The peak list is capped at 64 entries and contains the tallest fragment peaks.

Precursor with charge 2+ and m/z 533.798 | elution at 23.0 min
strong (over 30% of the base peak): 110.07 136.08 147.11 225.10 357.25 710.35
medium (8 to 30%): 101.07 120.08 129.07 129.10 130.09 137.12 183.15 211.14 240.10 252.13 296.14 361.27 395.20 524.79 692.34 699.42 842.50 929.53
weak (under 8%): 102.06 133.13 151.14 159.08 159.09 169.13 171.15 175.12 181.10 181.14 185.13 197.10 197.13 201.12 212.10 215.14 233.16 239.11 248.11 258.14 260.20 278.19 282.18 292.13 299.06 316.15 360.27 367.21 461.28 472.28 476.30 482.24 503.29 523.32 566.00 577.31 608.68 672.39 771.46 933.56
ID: HSAVSLDPIK (99%)
Molecular formula: C47H79N13O15
Calculated mass: 1065.5819 Da
Matched intensity: 61%
Bonds covered: 9 of 9
Taxon: Homo sapiens
Precursor neutral mass: 1065.581 Da
Order taken from the database: none
Peak annotations:
110.07 imm. H
357.25 y3
710.35 b7
225.10 b2
147.11 y1
183.15 PI-28 internal
129.10 y1-18
692.34 b7-18
130.09 y1-17
929.53 y9
211.14 PI internal
395.20 b4
842.50 y8
524.79 prec-18^2
296.14 b3
260.20 y2
197.10 a2
201.12 SL internal
577.31 b6-18
771.46 y7
367.21 a4
316.15 SLD internal
672.39 y6
482.24 b5
258.14 SAV internal
472.28 y4
159.08 SA internal

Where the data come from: The sample under study is from Homo sapiens. How were the ions fragmented? By HCD.